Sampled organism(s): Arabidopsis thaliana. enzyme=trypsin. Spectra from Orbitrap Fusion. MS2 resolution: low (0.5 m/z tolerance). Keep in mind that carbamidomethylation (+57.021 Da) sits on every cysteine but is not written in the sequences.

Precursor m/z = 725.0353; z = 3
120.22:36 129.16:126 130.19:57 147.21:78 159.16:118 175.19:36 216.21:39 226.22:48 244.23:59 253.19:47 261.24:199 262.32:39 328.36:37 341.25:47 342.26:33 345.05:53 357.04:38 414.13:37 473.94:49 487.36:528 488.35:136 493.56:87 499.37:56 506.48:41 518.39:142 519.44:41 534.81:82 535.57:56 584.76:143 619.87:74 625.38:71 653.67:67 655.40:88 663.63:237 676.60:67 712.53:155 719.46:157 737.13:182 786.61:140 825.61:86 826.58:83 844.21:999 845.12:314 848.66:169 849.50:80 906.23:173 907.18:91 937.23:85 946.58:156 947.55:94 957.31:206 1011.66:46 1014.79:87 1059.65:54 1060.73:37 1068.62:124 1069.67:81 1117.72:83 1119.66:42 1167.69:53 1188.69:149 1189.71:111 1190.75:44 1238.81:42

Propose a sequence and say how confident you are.
VREFTLAEIEHFVDPENK (confidence 99%)

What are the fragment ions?
ion	m/z
immonium F	120.22
y1	147.21
y2	261.24
b8²⁺	473.94
y4	487.36
y4 13C	488.35
y8²⁺	493.56
b11²⁺	663.63
precursor-H2O³⁺	719.46
b12²⁺	737.13
b13²⁺	786.61
b14²⁺	844.21
y7	848.66
y7 13C	849.50
b8	946.58
b8 13C	947.55
b16²⁺	957.31
b9	1059.65
b9 13C	1060.73
b10	1188.69
b10 13C	1189.71

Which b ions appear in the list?
b8, b9, b10, b11, b12, b13, b14 and b16.

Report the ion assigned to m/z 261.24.
m/z 261.24 is due to y2, that is, the last 2 residues (NK), charge 1+.

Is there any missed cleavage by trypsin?
It contains 1, located after R2.